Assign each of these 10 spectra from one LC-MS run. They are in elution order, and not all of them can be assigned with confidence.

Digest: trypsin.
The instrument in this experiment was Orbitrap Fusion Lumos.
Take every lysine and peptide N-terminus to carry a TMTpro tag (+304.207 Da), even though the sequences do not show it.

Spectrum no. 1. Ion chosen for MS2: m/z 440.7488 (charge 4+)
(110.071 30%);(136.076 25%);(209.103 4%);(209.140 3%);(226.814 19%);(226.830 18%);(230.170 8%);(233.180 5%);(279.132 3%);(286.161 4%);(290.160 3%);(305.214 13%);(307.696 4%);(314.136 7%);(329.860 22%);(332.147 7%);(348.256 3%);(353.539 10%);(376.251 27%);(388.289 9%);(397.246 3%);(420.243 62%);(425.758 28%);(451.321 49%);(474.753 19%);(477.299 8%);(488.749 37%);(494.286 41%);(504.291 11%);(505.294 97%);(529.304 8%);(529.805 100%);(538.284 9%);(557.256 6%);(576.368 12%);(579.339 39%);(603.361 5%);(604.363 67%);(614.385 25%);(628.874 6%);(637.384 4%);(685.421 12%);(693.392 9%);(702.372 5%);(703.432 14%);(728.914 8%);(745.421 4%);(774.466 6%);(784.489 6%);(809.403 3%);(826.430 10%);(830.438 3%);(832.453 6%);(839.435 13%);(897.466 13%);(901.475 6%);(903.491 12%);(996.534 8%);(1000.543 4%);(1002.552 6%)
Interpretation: DPQGHHVAYK (99%)
Mods: only the fixed ones
Monoisotopic mass: 1758.9662 Da
Peak assignments: 110.071 is H immonium, 136.076 is Y immonium, 305.214 is whole tag, 307.696 is y2^2, 332.147 is internal-GHH, 353.539 is y6^3, 420.243 is b1, 451.321 is y1, 488.749 is b6^2, 529.805 is y6^2, 538.284 is b7^2, 557.256 is internal-PQGHH, 614.385 is y2, 685.421 is y3, 702.372 is b4, 784.489 is y4, 839.435 is b5
Another precursor seems to contribute: AEVVAHGRGEK (4+, m/z 441.01): 505.294 is b2, 604.363 is b3, 637.384 is y3, 703.432 is b4, 774.466 is b5

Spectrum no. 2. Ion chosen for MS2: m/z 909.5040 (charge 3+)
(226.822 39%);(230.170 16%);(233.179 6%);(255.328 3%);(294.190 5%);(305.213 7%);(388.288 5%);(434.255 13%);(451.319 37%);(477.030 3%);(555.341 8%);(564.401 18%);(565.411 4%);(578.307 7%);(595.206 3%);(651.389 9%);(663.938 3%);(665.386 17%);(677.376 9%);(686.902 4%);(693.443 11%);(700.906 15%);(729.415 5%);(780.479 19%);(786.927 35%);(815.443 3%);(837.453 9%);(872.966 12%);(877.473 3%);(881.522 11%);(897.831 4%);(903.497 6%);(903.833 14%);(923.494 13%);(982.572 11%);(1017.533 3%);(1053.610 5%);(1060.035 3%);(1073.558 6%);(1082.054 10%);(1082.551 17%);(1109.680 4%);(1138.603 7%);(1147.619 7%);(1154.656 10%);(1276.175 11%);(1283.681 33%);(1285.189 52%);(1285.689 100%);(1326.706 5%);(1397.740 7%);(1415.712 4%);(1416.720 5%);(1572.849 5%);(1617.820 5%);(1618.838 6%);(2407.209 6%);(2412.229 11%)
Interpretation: EGSVKGYAGDTATTSEIK (99%)
Mods: only the fixed ones
Monoisotopic mass: 2725.4956 Da
Peak assignments: 305.213 is whole tag, 434.255 is b1, 451.319 is y1, 555.341 is b5^2, 564.401 is y2, 578.307 is b3, 665.386 is b7^2, 677.376 is b4, 693.443 is y3, 700.906 is b8^2, 729.415 is b9^2, 780.479 is y4, 786.927 is b10^2, 837.453 is b11^2, 872.966 is b12^2, 881.522 is y5, 903.497 is p-H2O^3, 903.833 is p-NH3^3, 923.494 is b13^2, 982.572 is y6, 1017.533 is b15^2, 1053.610 is y7, 1082.054 is b16^2, 1082.551 is b16^2 13C, 1109.680 is b5, 1138.603 is b17^2, 1154.656 is y8, 1326.706 is y10, 1397.740 is y11, 1572.849 is b10, 1617.820 is y13

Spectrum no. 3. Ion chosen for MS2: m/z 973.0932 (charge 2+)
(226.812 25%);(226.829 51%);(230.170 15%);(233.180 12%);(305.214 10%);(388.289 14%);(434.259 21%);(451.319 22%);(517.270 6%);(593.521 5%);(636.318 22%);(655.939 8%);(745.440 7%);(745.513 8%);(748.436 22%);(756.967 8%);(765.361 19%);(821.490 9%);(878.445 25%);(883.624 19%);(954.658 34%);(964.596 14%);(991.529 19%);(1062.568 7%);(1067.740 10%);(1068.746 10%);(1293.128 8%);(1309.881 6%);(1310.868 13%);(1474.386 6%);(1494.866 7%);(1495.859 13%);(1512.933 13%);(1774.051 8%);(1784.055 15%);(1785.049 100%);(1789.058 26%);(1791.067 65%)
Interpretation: ESDELIAKK (99%)
Mods: only the fixed ones
Monoisotopic mass: 1944.1713 Da
Peak assignments: 305.214 is whole tag, 434.259 is b1, 451.319 is y1, 636.318 is b3, 765.361 is b4, 878.445 is b5, 883.624 is y2, 954.658 is y3, 991.529 is b6, 1062.568 is b7, 1067.740 is y4, 1068.746 is y4 13C, 1309.881 is y6, 1494.866 is b8

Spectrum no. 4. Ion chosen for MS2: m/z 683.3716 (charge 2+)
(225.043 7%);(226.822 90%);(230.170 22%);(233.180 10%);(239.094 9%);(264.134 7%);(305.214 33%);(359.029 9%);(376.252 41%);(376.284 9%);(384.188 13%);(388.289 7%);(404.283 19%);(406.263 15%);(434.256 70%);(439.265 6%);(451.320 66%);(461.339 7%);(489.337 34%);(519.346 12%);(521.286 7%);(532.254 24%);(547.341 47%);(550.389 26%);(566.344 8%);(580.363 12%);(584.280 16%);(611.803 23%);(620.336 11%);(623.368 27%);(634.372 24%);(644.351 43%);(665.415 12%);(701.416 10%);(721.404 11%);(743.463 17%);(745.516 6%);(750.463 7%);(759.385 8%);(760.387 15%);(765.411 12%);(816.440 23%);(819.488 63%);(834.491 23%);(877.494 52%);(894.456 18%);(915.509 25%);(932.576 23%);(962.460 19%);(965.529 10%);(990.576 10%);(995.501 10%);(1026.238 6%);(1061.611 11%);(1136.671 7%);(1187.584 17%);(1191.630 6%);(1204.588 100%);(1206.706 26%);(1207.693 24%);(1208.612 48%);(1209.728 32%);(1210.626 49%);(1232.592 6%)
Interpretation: VLSTEMPER (90%)
Mods: only the fixed ones
Monoisotopic mass: 1364.7294 Da
Peak assignments: 305.214 is whole tag, 376.284 is a1, 384.188 is y3-NH3, 404.283 is b1, 532.254 is y4, 834.491 is b5, 962.460 is y8, 965.529 is b6, 1191.630 is b8

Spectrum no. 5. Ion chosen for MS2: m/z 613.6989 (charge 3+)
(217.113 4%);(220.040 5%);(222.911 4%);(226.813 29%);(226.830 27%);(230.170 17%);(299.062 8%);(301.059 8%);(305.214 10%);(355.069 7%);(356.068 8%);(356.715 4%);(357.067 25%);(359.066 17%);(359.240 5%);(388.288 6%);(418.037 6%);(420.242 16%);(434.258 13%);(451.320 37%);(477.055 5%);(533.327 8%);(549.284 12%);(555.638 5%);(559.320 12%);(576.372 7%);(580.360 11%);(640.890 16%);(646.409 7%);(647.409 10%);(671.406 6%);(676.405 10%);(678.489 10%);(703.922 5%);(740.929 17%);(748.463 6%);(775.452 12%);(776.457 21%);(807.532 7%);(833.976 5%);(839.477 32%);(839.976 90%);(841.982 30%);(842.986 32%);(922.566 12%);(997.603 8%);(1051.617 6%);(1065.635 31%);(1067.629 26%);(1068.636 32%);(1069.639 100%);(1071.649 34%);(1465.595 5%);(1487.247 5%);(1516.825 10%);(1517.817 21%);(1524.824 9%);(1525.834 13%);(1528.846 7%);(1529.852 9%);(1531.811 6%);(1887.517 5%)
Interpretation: EKATLEAEIAR (90%)
Mods: only the fixed ones
Monoisotopic mass: 1838.0759 Da
Peak assignments: 305.214 is whole tag, 359.240 is y3, 434.258 is b1, 559.320 is y5, 576.372 is b5^2, 640.890 is b6^2, 676.405 is b7^2, 740.929 is b8^2

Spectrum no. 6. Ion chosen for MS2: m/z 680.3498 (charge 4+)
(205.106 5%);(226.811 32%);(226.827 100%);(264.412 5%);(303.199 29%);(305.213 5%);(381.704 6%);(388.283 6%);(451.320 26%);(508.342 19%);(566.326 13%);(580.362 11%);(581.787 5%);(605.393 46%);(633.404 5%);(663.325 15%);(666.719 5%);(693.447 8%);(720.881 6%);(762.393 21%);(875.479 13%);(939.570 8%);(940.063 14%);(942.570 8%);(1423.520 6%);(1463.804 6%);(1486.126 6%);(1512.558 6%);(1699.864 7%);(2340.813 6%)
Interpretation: DNEVLGTM[+15.9949]IGNFQGEGMPGK (55%); or DNEVLGTMIGNFQGEGM[+15.9949]PGK (35%)
The peaks do not settle the modification site.
Peak assignments for the first candidate: 303.199 is y3^2, 305.213 is whole tag, 451.320 is y1, 508.342 is y2, 605.393 is y3, 663.325 is b3, 762.393 is b4, 875.479 is b5

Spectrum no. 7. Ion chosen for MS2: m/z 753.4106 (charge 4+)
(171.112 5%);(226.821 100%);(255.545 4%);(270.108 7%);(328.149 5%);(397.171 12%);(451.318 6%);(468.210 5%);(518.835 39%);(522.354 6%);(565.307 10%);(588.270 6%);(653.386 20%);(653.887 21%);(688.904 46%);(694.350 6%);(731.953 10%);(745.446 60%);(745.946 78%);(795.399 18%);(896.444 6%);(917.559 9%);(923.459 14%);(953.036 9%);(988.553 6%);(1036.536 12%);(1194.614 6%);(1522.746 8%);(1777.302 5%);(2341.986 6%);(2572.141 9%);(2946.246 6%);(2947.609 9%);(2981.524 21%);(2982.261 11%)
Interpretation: GELKPGDALPTESALQTEFGVSR (90%)
Mods: only the fixed ones
Monoisotopic mass: 3009.6268 Da
Peak assignments: 270.108 is internal-PGD, 328.149 is internal-PTE, 518.835 is b4^2, 565.307 is y5, 653.386 is b7^2, 653.887 is b7^2 13C, 688.904 is b8^2, 694.350 is y6, 745.446 is b9^2, 745.946 is b9^2 13C, 795.399 is y7, 923.459 is y8, 1036.536 is y9, 1194.614 is y11

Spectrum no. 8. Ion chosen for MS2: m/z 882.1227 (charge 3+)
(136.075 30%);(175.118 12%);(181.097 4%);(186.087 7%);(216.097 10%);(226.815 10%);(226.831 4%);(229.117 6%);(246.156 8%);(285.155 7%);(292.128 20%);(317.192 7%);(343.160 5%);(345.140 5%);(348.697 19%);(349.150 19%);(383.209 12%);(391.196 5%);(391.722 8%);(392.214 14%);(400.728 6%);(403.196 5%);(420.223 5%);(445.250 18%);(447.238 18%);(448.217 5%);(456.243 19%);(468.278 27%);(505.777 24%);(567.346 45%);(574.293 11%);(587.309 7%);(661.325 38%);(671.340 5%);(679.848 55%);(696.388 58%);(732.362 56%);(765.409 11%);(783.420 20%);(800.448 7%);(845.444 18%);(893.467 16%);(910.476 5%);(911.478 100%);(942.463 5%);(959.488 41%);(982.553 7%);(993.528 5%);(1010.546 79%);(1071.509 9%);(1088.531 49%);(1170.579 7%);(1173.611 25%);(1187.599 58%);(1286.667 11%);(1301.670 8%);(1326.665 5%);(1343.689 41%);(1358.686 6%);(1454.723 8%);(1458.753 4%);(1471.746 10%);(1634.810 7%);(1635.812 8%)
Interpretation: YVESQVYQGVVENLASEQAAR (99%)
Mods: only the fixed ones
Monoisotopic mass: 2643.3465 Da
Peak assignments: 136.075 is Y immonium, 175.118 is y1, 186.087 is internal-QG, 216.097 is internal-SQ, 229.117 is internal-VE, 246.156 is y2, 285.155 is internal-QGV, 292.128 is internal-YQ, 317.192 is y3, 343.160 is internal-VEN, 345.140 is internal-ESQ, 349.150 is internal-YQG, 391.196 is internal-QVY, 445.250 is y4, 448.217 is internal-VYQG, 456.243 is internal-VENL, 468.278 is b1, 567.346 is b2, 574.293 is y5, 661.325 is y6, 696.388 is b3, 732.362 is y7, 765.409 is b4-H2O, 783.420 is b4, 845.444 is y8, 893.467 is b5-H2O, 911.478 is b5, 942.463 is y9-NH3, 959.488 is y9, 982.553 is a6, 993.528 is b6-NH3, 1010.546 is b6, 1071.509 is y10-NH3, 1088.531 is y10, 1170.579 is y11-NH3, 1173.611 is b7, 1187.599 is y11, 1286.667 is y12, 1301.670 is b8, 1326.665 is y13-NH3, 1343.689 is y13, 1358.686 is b9, 1454.723 is y14-NH3, 1471.746 is y14, 1634.810 is y15, 1635.812 is y15 13C

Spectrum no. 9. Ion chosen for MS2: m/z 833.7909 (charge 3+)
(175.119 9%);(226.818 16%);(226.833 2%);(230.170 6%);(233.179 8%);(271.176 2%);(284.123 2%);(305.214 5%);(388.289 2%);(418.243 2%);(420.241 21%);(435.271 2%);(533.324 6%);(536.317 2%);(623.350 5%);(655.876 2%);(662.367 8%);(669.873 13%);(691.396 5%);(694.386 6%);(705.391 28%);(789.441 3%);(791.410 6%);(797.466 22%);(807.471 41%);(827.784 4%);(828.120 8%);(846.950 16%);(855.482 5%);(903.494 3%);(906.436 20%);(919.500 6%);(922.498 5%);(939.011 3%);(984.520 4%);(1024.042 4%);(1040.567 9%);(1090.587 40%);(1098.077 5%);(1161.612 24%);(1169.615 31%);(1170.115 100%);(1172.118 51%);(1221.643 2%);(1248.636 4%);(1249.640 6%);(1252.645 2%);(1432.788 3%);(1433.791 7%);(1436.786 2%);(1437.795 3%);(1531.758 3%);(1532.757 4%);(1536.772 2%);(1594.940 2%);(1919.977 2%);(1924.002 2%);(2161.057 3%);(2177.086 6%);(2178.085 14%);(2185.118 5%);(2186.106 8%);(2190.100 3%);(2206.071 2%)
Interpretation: DIEEDKAPADLASTFLR (99%)
Mods: only the fixed ones
Monoisotopic mass: 2498.3514 Da
Peak assignments: 175.119 is y1, 271.176 is y2-NH3, 284.123 is internal-PAD, 305.214 is whole tag, 418.243 is y3-NH3, 420.241 is b1, 435.271 is y3, 533.324 is b2, 536.317 is y4, 623.350 is y5, 662.367 is b3, 669.873 is b6^2, 694.386 is y6, 705.391 is b7^2, 789.441 is b9^2, 791.410 is b4, 797.466 is y12^2, 807.471 is y7, 827.784 is p-H2O^3, 828.120 is p-NH3^3, 846.950 is b10^2, 903.494 is b11^2, 906.436 is b5, 919.500 is y14^2, 922.498 is y8, 939.011 is b12^2, 1024.042 is b14-H2O^2, 1040.567 is y16^2, 1090.587 is y10, 1098.077 is b15-NH3^2

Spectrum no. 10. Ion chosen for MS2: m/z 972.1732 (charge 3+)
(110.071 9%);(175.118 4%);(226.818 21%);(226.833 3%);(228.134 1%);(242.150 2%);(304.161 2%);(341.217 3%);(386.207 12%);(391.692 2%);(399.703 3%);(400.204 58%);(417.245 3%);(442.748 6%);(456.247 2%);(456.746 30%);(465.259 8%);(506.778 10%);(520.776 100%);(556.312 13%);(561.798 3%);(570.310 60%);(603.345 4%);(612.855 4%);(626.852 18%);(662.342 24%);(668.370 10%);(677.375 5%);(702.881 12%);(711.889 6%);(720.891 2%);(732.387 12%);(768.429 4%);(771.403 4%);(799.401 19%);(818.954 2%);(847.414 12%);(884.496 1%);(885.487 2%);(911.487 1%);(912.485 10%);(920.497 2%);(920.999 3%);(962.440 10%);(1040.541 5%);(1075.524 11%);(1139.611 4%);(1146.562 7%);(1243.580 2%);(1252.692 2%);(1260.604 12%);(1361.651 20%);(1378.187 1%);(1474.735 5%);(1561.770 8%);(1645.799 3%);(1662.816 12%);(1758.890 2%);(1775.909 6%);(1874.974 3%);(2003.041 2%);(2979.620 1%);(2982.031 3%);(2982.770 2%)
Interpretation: NNEHIQVITSLTNALDDESVIER (99%)
Mods: only the fixed ones
Monoisotopic mass: 2913.5004 Da
Peak assignments: 110.071 is H immonium, 175.118 is y1, 228.134 is internal-QV, 242.150 is internal-IQ, 304.161 is y2, 341.217 is internal-IQV, 391.692 is b4-NH3^2, 400.204 is b4^2, 417.245 is y3, 456.746 is b5^2, 520.776 is b6^2, 561.798 is b7-NH3^2, 570.310 is b7^2, 603.345 is y5, 626.852 is b8^2, 662.342 is b3, 668.370 is b9-H2O^2, 677.375 is b9^2, 711.889 is b10-H2O^2, 720.891 is b10^2, 732.387 is y6, 768.429 is b11-H2O^2, 771.403 is a4, 799.401 is b4, 818.954 is b12-H2O^2, 847.414 is y7, 884.496 is a5, 911.487 is b14-H2O^2, 912.485 is b5, 920.497 is b14^2, 920.999 is b14^2 13C, 962.440 is y8, 1040.541 is b6, 1075.524 is y9, 1139.611 is b7, 1146.562 is y10, 1243.580 is y11-NH3, 1252.692 is b8, 1260.604 is y11, 1361.651 is y12, 1474.735 is y13, 1561.770 is y14, 1645.799 is y15-NH3, 1662.816 is y15, 1775.909 is y16, 1874.974 is y17, 2003.041 is y18